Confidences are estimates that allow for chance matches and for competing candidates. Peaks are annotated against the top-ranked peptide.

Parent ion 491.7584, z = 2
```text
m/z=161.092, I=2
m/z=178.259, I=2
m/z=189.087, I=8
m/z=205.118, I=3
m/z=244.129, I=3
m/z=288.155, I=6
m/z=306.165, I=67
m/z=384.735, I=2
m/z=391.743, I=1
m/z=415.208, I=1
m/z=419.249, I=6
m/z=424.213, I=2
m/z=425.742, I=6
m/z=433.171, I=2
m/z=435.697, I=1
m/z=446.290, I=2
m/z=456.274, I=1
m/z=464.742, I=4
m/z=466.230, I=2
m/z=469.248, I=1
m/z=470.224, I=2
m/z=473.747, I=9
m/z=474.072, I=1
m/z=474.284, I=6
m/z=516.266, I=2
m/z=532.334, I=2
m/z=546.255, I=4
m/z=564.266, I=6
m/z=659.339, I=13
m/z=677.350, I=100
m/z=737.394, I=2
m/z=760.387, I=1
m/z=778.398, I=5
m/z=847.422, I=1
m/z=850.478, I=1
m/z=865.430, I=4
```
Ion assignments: {"677.350": "b6", "306.165": "y3", "659.339": "b6-H2O", "189.087": "int(TS)", "419.249": "y4", "564.266": "b5", "288.155": "y3-H2O", "778.398": "b7", "865.430": "b8", "546.255": "b5-H2O", "205.118": "y2", "161.092": "int(TS-CO)", "433.171": "b4-H2O", "532.334": "y5", "847.422": "b8-H2O", "760.387": "b7-H2O"}
Sequence: EASYLITSV - 0.99
Modified residues: none; Chemical formula: C44H71N9O16; Calculated mass: 981.5019 Da; Precursor mass error: +0.4 ppm; Intensity explained: 82%; Protein: Long-chain-fatty-acid--CoA ligase 4 (ACSL4, O60488); Taxon: Homo sapiens; Neutral mass: 981.502 Da; Residues whose order the peaks leave open: E1-Y4

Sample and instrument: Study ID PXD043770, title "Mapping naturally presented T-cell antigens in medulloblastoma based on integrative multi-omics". The sample derives from Homo sapiens. The sample: material: brain tumor tissue; clinical group: medulloblastoma; extract: HLA class I immunoprecipitation (W6/32). Data were acquired on peptides that had not been treated with a protease. Setup: Orbitrap Fusion Lumos, CID.